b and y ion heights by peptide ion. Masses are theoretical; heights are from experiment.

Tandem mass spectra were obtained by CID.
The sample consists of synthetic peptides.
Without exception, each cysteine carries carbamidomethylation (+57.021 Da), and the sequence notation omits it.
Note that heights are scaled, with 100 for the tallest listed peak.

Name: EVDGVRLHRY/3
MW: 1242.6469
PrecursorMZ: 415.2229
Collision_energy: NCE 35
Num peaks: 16
182.081 3 y1
229.118 6 b2
238.124 1 y3^2
328.672 1 b6^2
338.182 1 y2
344.145 3 b3
372.717 42 y5^2
385.214 1 b7^2
401.167 1 b4
422.251 5 y6^2
450.762 57 y7^2
475.241 3 y3
508.275 100 y8^2
531.794 5 b9^2
557.809 2 y9^2
588.325 2 y4

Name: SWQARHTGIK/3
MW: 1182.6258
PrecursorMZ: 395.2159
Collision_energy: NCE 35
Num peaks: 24
147.113 3 y1
159.113 1 y3^2
260.197 1 y2
274.119 20 b2
278.166 1 y5^2
315.161 2 b5^2
317.218 2 y3
356.217 4 y6^2
383.691 11 b6^2
391.735 1 y7^2
402.177 1 b3
418.266 4 y4
434.215 2 b7^2
455.764 100 y8^2
462.725 6 b8^2
519.267 18 b9^2
548.804 15 y9^2
555.325 2 y5
629.315 1 b5
711.426 1 y6
766.374 1 b6
782.463 1 y7
910.522 1 y8
924.443 1 b8

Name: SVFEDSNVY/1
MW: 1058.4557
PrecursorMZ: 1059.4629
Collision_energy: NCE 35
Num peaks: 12
334.176 1 b3
395.193 1 y3
463.219 1 b4
482.225 1 y4
578.246 4 b5
597.251 1 y5
665.278 3 b6
726.294 3 y6
779.321 10 b7
873.362 7 y7
878.389 100 b8
972.431 1 y8

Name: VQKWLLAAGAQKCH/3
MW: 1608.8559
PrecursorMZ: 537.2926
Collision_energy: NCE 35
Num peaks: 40
156.077 2 y1
158.557 1 y2^2
228.134 8 b2
286.634 1 y4^2
316.107 2 y2
322.153 2 y5^2
328.200 1 b5^2
350.663 6 y6^2
356.229 2 b3
386.182 8 y7^2
420.261 1 b7^2
421.701 8 y8^2
444.202 3 y3
455.779 3 b8^2
478.243 4 y9^2
484.290 1 b9^2
519.808 1 b10^2
542.309 2 b4
572.261 3 y4
583.838 1 b11^2
627.824 46 y11^2
643.298 3 y5
647.885 1 b12^2
655.393 2 b5
691.872 100 y12^2
700.320 12 y6
727.900 8 b13^2
755.901 5 y13^2
768.477 3 b6
771.357 6 y7
839.514 2 b7
842.394 4 y8
910.551 1 b8
955.478 1 y9
967.572 1 b9
1038.609 1 b10
1068.562 1 y10
1166.668 1 b11
1254.641 1 y11
1294.763 1 b12

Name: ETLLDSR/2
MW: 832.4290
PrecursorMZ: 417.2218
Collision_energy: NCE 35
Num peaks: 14
175.119 2 y1
231.098 3 b2
245.635 1 y4^2
262.151 38 y2
302.177 11 y5^2
344.182 2 b3
352.701 1 y6^2
377.178 100 y3
457.266 1 b4
490.262 30 y4
572.293 4 b5
603.346 9 y5
659.325 1 b6
704.394 1 y6

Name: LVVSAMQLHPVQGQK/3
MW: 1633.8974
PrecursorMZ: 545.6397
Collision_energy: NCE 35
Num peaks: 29
213.160 18 b2
275.171 1 y2
280.164 1 y5^2
312.228 3 b3
332.193 1 y3
397.219 1 y7^2
399.260 2 b4
453.761 2 y8^2
460.251 1 y4
470.297 2 b5
490.273 1 b9^2
517.791 4 y9^2
559.320 1 y5
583.311 14 y10^2
588.334 1 b11^2
601.338 1 b6
618.830 9 y11^2
652.363 1 b12^2
656.373 1 y6
662.346 22 y12^2
680.874 1 b13^2
711.880 100 y13^2
729.396 1 b7
761.414 5 y14^2
793.432 1 y7
842.480 1 b8
906.516 1 y8
979.539 1 b9
1034.574 1 y9

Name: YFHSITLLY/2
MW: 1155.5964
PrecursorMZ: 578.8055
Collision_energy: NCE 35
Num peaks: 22
182.081 29 y1
268.119 1 b4^2
295.165 42 y2
311.139 1 b2
324.661 1 b5^2
375.184 1 b6^2
408.249 5 y3
423.740 1 y7^2
431.727 10 b7^2
448.198 5 b3
488.269 92 b8^2
497.274 2 y8^2
509.297 7 y4
535.230 2 b4
622.381 1 y5
648.314 10 b5
709.413 1 y6
749.362 12 b6
846.472 3 y7
862.446 67 b7
975.530 100 b8
993.540 1 y8